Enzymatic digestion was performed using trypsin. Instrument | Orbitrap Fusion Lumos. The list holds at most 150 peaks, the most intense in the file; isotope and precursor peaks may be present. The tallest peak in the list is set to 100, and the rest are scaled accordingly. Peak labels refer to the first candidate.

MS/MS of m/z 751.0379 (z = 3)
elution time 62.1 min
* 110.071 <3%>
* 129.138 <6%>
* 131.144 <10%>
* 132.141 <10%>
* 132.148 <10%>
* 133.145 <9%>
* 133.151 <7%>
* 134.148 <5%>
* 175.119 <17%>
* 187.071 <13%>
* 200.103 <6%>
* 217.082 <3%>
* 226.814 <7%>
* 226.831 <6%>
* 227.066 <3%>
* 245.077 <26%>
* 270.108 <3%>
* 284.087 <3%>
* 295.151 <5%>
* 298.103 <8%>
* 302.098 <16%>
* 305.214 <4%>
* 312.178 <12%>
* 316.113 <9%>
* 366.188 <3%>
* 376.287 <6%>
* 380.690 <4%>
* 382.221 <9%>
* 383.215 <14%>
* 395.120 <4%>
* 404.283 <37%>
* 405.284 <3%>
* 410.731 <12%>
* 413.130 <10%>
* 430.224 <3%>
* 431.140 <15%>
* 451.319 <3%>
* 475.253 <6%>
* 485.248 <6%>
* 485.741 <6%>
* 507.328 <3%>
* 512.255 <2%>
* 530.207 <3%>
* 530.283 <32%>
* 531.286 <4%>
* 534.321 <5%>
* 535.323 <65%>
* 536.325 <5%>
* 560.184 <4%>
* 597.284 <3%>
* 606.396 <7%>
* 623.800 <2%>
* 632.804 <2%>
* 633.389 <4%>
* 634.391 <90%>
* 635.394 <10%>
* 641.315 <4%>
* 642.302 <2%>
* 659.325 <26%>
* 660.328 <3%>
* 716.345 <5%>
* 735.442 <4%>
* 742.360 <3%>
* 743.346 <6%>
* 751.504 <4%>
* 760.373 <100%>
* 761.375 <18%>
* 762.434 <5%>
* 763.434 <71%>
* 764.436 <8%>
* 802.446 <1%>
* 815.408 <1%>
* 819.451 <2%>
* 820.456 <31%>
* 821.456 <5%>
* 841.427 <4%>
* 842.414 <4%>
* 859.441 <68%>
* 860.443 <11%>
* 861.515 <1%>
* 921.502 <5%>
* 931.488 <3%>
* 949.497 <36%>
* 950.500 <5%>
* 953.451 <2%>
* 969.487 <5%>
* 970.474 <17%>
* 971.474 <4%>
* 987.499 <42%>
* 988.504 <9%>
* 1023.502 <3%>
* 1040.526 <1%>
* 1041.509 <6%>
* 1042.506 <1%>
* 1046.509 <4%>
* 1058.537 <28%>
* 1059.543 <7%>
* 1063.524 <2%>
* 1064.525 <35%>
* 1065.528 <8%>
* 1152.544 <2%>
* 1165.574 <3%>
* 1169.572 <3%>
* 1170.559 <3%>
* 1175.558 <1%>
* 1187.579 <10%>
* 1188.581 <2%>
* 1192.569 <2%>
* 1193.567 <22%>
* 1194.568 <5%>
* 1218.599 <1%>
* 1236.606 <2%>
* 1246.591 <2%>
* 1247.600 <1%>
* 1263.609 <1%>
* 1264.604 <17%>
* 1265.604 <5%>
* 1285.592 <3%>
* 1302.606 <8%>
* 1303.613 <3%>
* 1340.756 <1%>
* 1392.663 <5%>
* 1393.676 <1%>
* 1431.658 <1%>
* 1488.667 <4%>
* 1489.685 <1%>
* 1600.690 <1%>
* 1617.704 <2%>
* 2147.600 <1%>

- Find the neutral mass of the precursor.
  The value is 2250.092 Da, the product of (m/z − 1.00728) and 3.

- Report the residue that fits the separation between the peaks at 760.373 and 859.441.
  The match is valine (V): gap 99.068, residue mass 99.068.

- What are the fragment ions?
  immonium H = 110.071; tag reporter = 129.138; tag reporter = 131.144; tag reporter = 132.141; tag reporter = 132.148; tag reporter = 133.145; tag reporter = 133.151; tag reporter = 134.148; y1 = 175.119; int EG = 187.071; int AQ = 200.103; int ED-CO = 217.082; int ED-H2O = 227.066; int ED = 245.077; int GED-H2O = 284.087; y2-NH3 = 295.151; int EGE-H2O = 298.103; int GED = 302.098; intact tag = 305.214; y2 = 312.178; int EGE = 316.113; y3-NH3 = 366.188; a1 = 376.287; y6(2+) = 380.690; y3 = 383.215; b1 = 404.283; b1 iso1 = 405.284; y7(2+) = 430.224; int EGED = 431.140; y8-H2O(2+) = 485.248; y8-NH3(2+) = 485.741; a2 = 507.328; y4 = 530.283; y4 iso1 = 531.286; b2 = 535.323; b2 iso1 = 536.325; a3 = 606.396; b3 = 634.391; b3 iso1 = 635.394; y5-H2O = 641.315; y5-NH3 = 642.302; y5 = 659.325; y5 iso1 = 660.328; a4 = 735.442; y6-H2O = 742.360; y6-NH3 = 743.346; y6 = 760.373; y6 iso1 = 761.375; b4 = 763.434; b4 iso1 = 764.436; b5-H2O = 802.446; b5 = 820.456; b5 iso1 = 821.456; y7-H2O = 841.427; y7-NH3 = 842.414; y7 = 859.441; y7 iso1 = 860.443; a6 = 921.502; b6-H2O = 931.488; b6 = 949.497; b6 iso1 = 950.500; y8-H2O = 969.487; y8-NH3 = 970.474; y8-NH3 iso1 = 971.474; y8 = 987.499; y8 iso1 = 988.504; y9-H2O = 1040.526; y9-NH3 = 1041.509; y9-NH3 iso1 = 1042.506; b7-H2O = 1046.509; y9 = 1058.537; y9 iso1 = 1059.543; b7 = 1064.525; b7 iso1 = 1065.528; a8 = 1165.574; y10-H2O = 1169.572; y10-NH3 = 1170.559; b8-H2O = 1175.558; y10 = 1187.579; y10 iso1 = 1188.581; b8 = 1193.567; b8 iso1 = 1194.568; a9 = 1236.606; b9-H2O = 1246.591; b9-H2O iso1 = 1247.600; b9 = 1264.604; b9 iso1 = 1265.604; y11 = 1302.606; y11 iso1 = 1303.613; b10 = 1392.663; b10 iso1 = 1393.676; y12 = 1431.658; y13 = 1488.667; y14-NH3 = 1600.690; y14 = 1617.704

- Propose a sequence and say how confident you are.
  - (tmtpro)-VMVEGEDEAQVTEFAHR (prob. 0.99)

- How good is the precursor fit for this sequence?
  m/z (calc) = 751.0377; error = +0.3 ppm.

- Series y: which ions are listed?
  y1, y2, y3, y4, y5, y6, y7, y8, y9, y10, y11, y12, y13 and y14.